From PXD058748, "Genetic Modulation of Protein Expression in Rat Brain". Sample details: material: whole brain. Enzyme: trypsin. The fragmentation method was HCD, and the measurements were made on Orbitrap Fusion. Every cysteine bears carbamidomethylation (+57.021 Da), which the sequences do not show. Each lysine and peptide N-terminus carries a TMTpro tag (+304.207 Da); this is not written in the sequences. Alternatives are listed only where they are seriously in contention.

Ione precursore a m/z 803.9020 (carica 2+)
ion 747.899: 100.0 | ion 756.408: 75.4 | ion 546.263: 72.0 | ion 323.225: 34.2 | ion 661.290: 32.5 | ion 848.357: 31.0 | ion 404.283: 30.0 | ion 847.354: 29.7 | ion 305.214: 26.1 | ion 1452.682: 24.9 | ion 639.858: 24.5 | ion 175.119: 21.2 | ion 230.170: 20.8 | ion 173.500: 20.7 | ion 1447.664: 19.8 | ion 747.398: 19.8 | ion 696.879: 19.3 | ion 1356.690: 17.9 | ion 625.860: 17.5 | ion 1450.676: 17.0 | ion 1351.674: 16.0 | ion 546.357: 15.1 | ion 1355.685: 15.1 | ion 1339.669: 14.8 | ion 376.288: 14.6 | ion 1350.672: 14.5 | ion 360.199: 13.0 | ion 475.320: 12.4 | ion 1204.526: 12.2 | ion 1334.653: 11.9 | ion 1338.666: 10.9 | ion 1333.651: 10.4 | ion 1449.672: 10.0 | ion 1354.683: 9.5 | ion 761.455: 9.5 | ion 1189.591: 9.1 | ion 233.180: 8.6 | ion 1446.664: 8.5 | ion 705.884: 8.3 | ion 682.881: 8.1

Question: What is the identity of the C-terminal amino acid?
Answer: It is arginine (R).

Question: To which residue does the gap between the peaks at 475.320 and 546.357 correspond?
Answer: The gap is 71.037, which matches alanine (A), residue mass 71.037.

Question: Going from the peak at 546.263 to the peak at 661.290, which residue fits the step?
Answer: Peak-to-peak difference 115.027; matches aspartate (D), residue mass 115.027.

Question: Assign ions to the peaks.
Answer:
* 175.119 = y1
* 360.199 = y3
* 546.263 = y5
* 661.290 = y6
* 847.354 = y8
* 404.283 = b1
* 475.320 = b2
* 546.357 = b3
* 376.288 = a1
* 305.214 = cleaved tag
* 848.357 = y8 13C

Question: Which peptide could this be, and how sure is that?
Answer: VAAVDADDGENAR [99%]